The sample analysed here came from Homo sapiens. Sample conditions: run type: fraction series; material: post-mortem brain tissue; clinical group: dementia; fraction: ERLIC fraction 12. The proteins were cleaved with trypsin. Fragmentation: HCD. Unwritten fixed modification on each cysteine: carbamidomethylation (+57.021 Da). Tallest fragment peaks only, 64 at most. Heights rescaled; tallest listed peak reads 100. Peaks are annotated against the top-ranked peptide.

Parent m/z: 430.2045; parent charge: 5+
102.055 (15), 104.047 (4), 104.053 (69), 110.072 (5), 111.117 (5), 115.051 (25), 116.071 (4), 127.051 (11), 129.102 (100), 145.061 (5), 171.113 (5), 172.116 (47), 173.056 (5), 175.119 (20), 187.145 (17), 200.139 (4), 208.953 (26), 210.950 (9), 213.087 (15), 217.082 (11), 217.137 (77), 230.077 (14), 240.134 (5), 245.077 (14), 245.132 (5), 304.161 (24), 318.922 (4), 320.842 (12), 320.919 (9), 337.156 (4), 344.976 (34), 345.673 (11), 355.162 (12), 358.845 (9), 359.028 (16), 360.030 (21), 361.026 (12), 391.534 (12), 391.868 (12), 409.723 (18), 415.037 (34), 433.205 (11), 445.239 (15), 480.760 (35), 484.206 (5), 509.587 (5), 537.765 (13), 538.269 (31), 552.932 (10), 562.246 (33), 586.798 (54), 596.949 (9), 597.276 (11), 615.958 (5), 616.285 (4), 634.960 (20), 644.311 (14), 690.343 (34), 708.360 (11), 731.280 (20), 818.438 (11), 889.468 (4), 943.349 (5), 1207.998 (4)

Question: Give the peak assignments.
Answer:
102.055,imm E
104.053,imm M
115.051,internal-GG
145.061,internal-GD-CO
171.113,internal-LG
173.056,internal-GD
175.119,y1
200.139,internal-AK
213.087,internal-DP
217.082,internal-DE-CO
217.137,a2
230.077,internal-GGD
245.077,internal-DE
245.132,b2
304.161,y2
320.842,y8^3
345.673,y5^2
355.162,internal-PDAA
391.534,y10^3
391.868,y10^3 M+1
409.723,y6^2
433.205,y3
445.239,y7^2
480.760,y8^2
538.269,y9^2
562.246,y4
586.798,y10^2
596.949,y15^3
615.958,y16^3
634.960,y17^3
644.311,y11^2
690.343,y5
708.360,y12^2
818.438,y6
889.468,y7

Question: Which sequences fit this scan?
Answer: MLGGDEEKDPDAAKKEEER (confidence 99%)

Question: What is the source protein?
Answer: Complexin-1 (CPLX1, O14810), residues 19 to 37.

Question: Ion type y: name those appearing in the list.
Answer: y1, y2, y3, y4, y5, y6, y7, y8, y9, y10, y11, y12, y15, y16 and y17.

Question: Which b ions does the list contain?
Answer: b2.